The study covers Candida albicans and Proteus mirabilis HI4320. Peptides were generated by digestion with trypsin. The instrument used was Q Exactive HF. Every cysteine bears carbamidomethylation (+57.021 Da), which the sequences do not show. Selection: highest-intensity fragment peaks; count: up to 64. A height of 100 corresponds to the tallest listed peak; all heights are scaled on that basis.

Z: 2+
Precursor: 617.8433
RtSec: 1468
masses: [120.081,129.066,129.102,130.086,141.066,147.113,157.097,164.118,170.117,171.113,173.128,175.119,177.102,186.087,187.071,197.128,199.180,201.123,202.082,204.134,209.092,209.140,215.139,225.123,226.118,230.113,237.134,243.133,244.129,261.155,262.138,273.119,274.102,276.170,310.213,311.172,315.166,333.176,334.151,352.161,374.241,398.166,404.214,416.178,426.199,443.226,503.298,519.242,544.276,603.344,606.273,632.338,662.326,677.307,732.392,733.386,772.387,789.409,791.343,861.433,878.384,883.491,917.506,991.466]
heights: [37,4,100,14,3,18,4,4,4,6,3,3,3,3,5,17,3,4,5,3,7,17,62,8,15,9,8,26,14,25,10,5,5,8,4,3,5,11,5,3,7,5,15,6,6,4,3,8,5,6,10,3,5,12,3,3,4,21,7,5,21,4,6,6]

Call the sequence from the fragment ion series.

With a charge of 2+, the precursor at m/z 617.8433 amounts to 1233.672 Da as a neutral molecule.

With water plus a proton (19.018) as the starting point, the y ladder from the C-terminus reads:
y1 147.113: +128.095 = K
y2 261.155: +114.042 = N
y3 374.241: +113.086 = L/I
y5 603.344: +229.103 = tentatively Q + T, order unknown
y6 732.392: +129.048 = E
y7 789.409: +57.017 = G
y8 917.506: +128.097 = K
Intact peptide (MH+) less the final y ion: 317.17 = an unread stretch

b ions in order from the N-terminus, measured from a proton (1.007):
b2 171.113: +170.106 = tentatively A + V, or G + L/I, order unknown
b? 503.298: +332.185 = an unread stretch
b? 632.338: +129.040 = E
b? 733.386: +101.048 = T
b? 861.433: +128.047 = Q
From the end of the b ladder to the whole peptide (MH+, less water): 355.24 = an unread stretch

The complement of y 917.506 lies 147.07 from b 171.113: F

Reading, N- to C-terminus: [170.106]FKGETQLNK (unresolved stretches are given as masses). I and L are not distinguished.

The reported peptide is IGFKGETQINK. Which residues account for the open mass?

The gap of 170.106 is IG, calculated 170.106.
Whole peptide: calculated 1233.672 Da, measured 1233.672.

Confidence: secure
Explained peaks: 147.113 y1, 261.155 y2, 374.241 y3, 603.344 y5, 732.392 y6, 789.409 y7, 917.506 y8, 171.113 b2, 503.298 b5, 632.338 b6, 733.386 b7, 861.433 b8, 129.102 y1-H2O, 130.086 y1-NH3, 244.129 y2-NH3, 772.387 y7-NH3, 315.166 int. KGE, 416.178 int. GETQ, 120.081 immonium F
Probably mixed in: ELISNASDAADK (2+, m/z 617.30): 243.133 b2, 262.138 y2, 333.176 y3, 404.214 y4, 519.242 y5, 606.273 y6, 677.307 y7, 878.384 y9, 991.466 y10